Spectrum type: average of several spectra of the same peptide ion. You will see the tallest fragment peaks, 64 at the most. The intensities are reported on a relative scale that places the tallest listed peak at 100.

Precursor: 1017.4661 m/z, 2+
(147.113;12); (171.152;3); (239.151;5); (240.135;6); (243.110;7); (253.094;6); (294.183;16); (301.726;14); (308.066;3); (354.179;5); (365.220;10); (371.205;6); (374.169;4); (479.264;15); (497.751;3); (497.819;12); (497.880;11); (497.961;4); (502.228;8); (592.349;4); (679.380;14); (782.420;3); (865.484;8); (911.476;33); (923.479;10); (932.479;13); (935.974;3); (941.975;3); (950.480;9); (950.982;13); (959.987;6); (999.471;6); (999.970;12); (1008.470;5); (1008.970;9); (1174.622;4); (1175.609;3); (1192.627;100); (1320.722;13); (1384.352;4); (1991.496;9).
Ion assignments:
y1+ +K 147.113
y2+ +F 294.183
y3+ +A 365.220
y4+ +N 479.264
y5+ +L 592.349
y6+ +S 679.380
y8+ +SV 865.484
y11+ +PTE 1192.627
y12+ +K 1320.722
y11-H2O+ 1174.622
y11-NH3+ 1175.609
p-H2O++ 1008.470
p-H2O++ 13C 1008.970
Sequences that fit:
  MS(+79.97)TAN(+0.98)QKPTESVSLNAFK [60%]
  MST(+79.97)AN(+0.98)QKPTESVSLNAFK [35%]
Localization is not certain.
Protein match: Dipeptide and tripeptide permease A (dtpA, P77304)
Position in protein: 1-18
Species: Escherichia coli

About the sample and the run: Sample species: Escherichia coli. For these spectra the fragmentation method was HCD.